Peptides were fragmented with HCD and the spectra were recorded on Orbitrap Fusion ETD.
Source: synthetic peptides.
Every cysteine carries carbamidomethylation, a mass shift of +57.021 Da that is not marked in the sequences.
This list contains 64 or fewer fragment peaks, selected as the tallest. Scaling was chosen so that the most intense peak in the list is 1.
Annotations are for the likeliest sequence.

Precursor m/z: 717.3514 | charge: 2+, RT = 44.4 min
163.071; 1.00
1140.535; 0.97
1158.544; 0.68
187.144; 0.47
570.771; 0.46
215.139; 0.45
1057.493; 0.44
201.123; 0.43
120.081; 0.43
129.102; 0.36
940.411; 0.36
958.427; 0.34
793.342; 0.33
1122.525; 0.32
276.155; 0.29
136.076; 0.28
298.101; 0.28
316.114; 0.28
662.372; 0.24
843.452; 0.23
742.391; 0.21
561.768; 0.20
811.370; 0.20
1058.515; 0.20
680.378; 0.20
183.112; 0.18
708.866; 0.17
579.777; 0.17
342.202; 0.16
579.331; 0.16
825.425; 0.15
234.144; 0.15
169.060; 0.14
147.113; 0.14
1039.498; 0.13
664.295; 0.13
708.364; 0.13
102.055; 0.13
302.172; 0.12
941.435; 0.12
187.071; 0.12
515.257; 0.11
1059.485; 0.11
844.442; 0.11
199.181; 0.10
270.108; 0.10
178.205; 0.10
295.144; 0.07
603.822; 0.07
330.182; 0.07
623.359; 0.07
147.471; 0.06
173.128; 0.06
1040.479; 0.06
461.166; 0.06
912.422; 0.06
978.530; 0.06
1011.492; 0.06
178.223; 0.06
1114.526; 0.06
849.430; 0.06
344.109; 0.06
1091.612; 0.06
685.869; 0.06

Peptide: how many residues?
Its length is 13 residues.

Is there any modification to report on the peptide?
No modifications to list.

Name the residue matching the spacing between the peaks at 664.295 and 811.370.
Taking the difference yields 147.075, in agreement with phenylalanine (F), residue mass 147.068.

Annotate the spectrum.
102.055,a1
120.081,F immonium
136.076,Y immonium
163.071,y2
169.060,b2-H2O
173.128,int. VT-CO
183.112,int. VT-H2O
187.071,b2
187.144,int. TI-CO
201.123,int. VT
215.139,int. TI
276.155,y3
295.144,int. FF
298.101,b3-H2O
302.172,int. TIS
316.114,b3
461.166,b4-H2O
570.771,b10-H2O++
579.777,b10++
664.295,b6
793.342,b7-H2O
811.370,b7
940.411,b8-H2O
958.427,b8
1039.498,b9-H2O
1040.479,b9-NH3
1057.493,b9
1140.535,b10-H2O
1158.544,b10

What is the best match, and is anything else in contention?
EGEYGKFFVTISG, very strong, 99%